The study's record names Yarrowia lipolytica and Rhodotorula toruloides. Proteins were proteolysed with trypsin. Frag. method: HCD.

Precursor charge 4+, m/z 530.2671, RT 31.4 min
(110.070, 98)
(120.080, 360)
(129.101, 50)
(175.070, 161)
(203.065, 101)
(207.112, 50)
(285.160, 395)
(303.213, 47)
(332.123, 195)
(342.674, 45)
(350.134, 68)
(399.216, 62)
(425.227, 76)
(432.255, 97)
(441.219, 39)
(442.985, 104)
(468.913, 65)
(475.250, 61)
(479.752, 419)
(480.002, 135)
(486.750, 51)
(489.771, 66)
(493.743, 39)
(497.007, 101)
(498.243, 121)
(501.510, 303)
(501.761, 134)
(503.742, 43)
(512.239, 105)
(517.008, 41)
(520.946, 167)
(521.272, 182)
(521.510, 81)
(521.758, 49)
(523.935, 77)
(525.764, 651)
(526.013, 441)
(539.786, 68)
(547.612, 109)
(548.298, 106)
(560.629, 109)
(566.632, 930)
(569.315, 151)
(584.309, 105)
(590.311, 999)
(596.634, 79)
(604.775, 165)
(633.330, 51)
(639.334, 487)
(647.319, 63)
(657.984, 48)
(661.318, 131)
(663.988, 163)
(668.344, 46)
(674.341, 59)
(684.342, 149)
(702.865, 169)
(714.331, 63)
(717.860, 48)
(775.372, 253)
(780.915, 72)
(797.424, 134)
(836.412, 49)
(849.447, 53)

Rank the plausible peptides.
DSFAHRPPDQGILDHERK
Probability correct: 99%

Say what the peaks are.
110.070 imm H; 120.080 imm F; 129.101 y1-H2O; 175.070 a2; 203.065 b2; 285.160 y4++; 303.213 y2; 332.123 b3-H2O; 342.674 y5++; 350.134 b3; 399.216 y6++; 432.255 y3; 442.985 y15++++; 468.913 y12+++; 479.752 y16++++; 480.002 y16++++ 13C; 501.510 y17++++; 501.761 y17++++ 13C; 512.239 b9++; 520.946 y13+++; 525.764 precursor-H2O++++; 526.013 precursor-NH3++++; 539.786 y9-NH3++; 548.298 y9++; 566.632 y14+++; 569.315 y4; 590.311 y15+++; 604.775 b11++; 639.334 y16+++; 657.984 b17+++; 661.318 b12++; 668.344 y17+++; 684.342 y5; 702.865 y12++; 714.331 b6; 717.860 b13++; 775.372 b14++; 780.915 y13++; 797.424 y6; 849.447 y14++